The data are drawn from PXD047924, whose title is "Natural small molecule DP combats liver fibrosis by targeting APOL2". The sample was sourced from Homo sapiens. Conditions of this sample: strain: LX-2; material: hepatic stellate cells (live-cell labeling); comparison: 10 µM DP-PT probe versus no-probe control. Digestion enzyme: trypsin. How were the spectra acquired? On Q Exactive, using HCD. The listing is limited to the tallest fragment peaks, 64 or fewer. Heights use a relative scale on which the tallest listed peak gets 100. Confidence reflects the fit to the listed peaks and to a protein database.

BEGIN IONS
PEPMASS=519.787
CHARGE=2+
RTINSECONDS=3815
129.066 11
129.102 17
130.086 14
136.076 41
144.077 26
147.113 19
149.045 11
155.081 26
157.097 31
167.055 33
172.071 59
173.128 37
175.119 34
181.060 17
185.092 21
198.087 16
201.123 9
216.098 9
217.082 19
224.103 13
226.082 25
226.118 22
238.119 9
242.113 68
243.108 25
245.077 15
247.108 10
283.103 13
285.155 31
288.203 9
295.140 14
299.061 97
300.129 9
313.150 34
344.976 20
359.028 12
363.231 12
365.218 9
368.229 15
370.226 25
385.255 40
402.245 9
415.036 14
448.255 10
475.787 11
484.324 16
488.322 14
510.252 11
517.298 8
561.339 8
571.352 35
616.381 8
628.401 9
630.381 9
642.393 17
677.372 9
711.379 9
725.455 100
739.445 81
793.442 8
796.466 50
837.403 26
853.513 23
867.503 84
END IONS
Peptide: (carb)-QAGPASVPLR
Certainty: 0.85
PTMs: carbamylation on the N-terminus | Monoisotopic mass: 1037.5618 Da | Cleavages seen: 9 of 9 | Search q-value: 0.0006 | Protein match: Protein disulfide-isomerase A3 (PDIA3, P30101) | Precursor neutral mass: 1037.559 Da | Order not fixed by the main ion series: none
Peak annotations:
- 175.119: y1
- 288.203: y2
- 385.255: y3
- 484.324: y4
- 571.352: y5
- 642.393: y6
- 739.445: y7
- 370.226: y7++
- 796.466: y8
- 867.503: y9
- 172.071: b1
- 243.108: b2
- 300.129: b3
- 368.229: y3-NH3
- 226.082: b2-NH3
- 283.103: b3-NH3
- 144.077: a1
- 226.118: int. AGP
- 313.150: int. GPAS